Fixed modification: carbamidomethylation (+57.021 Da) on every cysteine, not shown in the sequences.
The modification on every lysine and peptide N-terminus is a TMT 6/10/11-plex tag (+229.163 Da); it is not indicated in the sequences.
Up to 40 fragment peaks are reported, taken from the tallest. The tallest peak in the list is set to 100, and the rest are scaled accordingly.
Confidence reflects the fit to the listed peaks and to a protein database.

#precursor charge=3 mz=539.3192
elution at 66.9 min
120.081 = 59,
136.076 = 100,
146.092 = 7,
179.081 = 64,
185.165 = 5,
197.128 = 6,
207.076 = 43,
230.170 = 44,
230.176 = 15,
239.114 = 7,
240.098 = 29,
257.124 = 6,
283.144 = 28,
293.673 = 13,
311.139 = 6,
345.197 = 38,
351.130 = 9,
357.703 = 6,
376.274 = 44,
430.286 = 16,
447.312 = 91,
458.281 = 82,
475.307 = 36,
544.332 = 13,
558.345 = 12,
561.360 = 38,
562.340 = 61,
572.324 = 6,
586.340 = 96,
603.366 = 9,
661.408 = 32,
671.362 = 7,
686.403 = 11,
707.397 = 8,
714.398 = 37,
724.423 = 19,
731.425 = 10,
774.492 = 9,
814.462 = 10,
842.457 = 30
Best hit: DLQQQLVDAK
P(correct): 0.99
Alternatives: none
Mods: only the fixed ones; Molecular formula: C65[13C]8H124N16[15N]2O22; Error: +0.7 ppm; Share of listed intensity explained: 54%; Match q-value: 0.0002; Species: Homo sapiens; Measured neutral mass: 1614.936 Da
Identified fragments:
m/z 230.17: cleaved tag
m/z 257.12: internal-QQ
m/z 345.20: b1
m/z 376.27: y1
m/z 430.29: a2
m/z 447.31: y2
m/z 458.28: b2
m/z 544.33: y3-H2O
m/z 558.35: a3
m/z 562.34: y3
m/z 586.34: b3
m/z 661.41: y4
m/z 686.40: a4
m/z 714.40: b4
m/z 774.49: y5
m/z 814.46: a5
m/z 842.46: b5

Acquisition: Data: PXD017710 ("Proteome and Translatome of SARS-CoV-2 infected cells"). Sample origin: Homo sapiens. Experimental condition: run type: fraction series; material: cells; fraction: 3. Cleaved with trypsin. Recorded with HCD fragmentation (instrument: Q Exactive HF).